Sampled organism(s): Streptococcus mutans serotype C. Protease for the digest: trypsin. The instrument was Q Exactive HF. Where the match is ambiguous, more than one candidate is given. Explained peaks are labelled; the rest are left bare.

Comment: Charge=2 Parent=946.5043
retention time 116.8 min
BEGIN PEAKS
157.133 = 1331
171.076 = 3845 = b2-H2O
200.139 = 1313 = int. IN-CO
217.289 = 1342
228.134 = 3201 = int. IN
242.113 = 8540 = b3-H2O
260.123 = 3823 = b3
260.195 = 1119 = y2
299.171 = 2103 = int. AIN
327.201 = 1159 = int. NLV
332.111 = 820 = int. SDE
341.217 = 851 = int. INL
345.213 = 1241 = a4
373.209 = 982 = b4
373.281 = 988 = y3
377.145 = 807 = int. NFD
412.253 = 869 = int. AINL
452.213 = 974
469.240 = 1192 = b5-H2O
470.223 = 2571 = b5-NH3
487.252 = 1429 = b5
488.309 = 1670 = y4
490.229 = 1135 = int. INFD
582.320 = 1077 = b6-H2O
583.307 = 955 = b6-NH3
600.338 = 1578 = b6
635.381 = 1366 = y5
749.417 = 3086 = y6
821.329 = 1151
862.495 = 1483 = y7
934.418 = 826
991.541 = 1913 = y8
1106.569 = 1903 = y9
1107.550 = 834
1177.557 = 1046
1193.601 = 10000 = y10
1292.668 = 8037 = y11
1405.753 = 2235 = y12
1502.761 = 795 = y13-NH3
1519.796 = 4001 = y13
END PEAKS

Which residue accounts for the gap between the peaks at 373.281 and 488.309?
The step is 115.028; aspartate (D) has residue mass 115.027 and matches it.

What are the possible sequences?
{"STAINLVSDEINFDILK": "near certain"}

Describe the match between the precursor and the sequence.
The calculated m/z comes out at 946.5042, for an error of +0.1 ppm.

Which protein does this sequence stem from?
YpmS family protein (IGS65_005025, A0AAX1K0F2), residues 180 to 196.

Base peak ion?
The ion y10 gives the peak at m/z 1193.601; it corresponds to the last 10 residues (SDEINFDILK), charge 1+.

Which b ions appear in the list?
b3, b4, b5 and b6.